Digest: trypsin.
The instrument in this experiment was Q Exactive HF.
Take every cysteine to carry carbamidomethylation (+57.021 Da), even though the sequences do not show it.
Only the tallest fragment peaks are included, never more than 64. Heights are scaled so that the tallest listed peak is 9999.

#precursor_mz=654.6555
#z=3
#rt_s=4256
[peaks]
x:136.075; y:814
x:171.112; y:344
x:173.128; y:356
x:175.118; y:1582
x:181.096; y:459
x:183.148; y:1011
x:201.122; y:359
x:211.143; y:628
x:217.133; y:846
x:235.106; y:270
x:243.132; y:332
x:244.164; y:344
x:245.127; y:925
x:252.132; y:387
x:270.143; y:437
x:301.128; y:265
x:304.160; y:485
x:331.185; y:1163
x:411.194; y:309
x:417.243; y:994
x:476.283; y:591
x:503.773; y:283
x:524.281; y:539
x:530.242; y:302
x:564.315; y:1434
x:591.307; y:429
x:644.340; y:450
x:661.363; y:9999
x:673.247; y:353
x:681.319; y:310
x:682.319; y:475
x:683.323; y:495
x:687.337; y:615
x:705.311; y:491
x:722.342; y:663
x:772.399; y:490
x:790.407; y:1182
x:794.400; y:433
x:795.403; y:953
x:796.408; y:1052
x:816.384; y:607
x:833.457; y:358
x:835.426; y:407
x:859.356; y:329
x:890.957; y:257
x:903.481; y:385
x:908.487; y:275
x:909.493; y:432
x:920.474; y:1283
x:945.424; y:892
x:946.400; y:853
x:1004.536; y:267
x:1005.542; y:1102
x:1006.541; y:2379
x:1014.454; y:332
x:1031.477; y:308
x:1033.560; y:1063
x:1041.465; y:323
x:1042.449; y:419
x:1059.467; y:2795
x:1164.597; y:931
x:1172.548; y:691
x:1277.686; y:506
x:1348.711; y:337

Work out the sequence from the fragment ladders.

Precursor m/z 654.6555, charge 3+, neutral mass 1960.945 Da.

Reading the y ions from the C-terminus, with water plus a proton (19.018) as the start:
y1 175.118: +156.100 = R
y2 304.160: +129.042 = E
y3 417.243: +113.083 = L/I
y4 564.315: +147.072 = F
y5 661.363: +97.048 = P
y6 790.407: +129.044 = E
y7 903.481: +113.074 = L/I
From the last y ion to the intact peptide (MH+): 1058.47 = a gap that this step does not resolve

From the N-terminus, the b series, with one proton (1.007) as its origin:
b2 201.122: +200.115 = a mass that would fit L/I + S, or T + V
b? 524.281: +323.159 = a gap that this step does not resolve
b? 687.337: +163.056 = Y
b? 816.384: +129.047 = E
b? 945.424: +129.040 = E
b? 1059.467: +114.043 = N
b? 1172.548: +113.081 = L/I

Putting the steps together: {200.115}{323.159}YEENLEPFLER. This is not a full sequence. Mass does not tell L from I, so L stands for either.

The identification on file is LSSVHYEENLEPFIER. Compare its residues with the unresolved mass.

LS accounts for the 200.115 gap (calc. 200.116).
SVH accounts for the 323.159 gap (calc. 323.159).
Calculated mass 1960.953 Da; observed 1960.945 Da.

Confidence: very high
Fragment assignments:
* 136.075 = immonium Y
* 173.128 = a(2)+
* 175.118 = y(1)+
* 201.122 = b(2)+
* 217.133 = int(PF-CO)
* 243.132 = int(LE)
* 245.127 = int(PF)
* 270.143 = b(3)-H2O+
* 301.128 = int(HY)
* 304.160 = y(2)+
* 331.185 = y(5)++
* 411.194 = int(SSVH)
* 417.243 = y(3)+
* 524.281 = b(5)+
* 530.242 = b(9)++
* 564.315 = y(4)+
* 644.340 = y(5)-NH3+
* 661.363 = y(5)+
* 687.337 = b(6)+
* 772.399 = y(6)-H2O+
* 790.407 = y(6)+
* 816.384 = b(7)+
* 903.481 = y(7)+
* 945.424 = b(8)+
* 1031.477 = a(9)+
* 1041.465 = b(9)-H2O+
* 1042.449 = b(9)-NH3+
* 1059.467 = b(9)+
* 1172.548 = b(10)+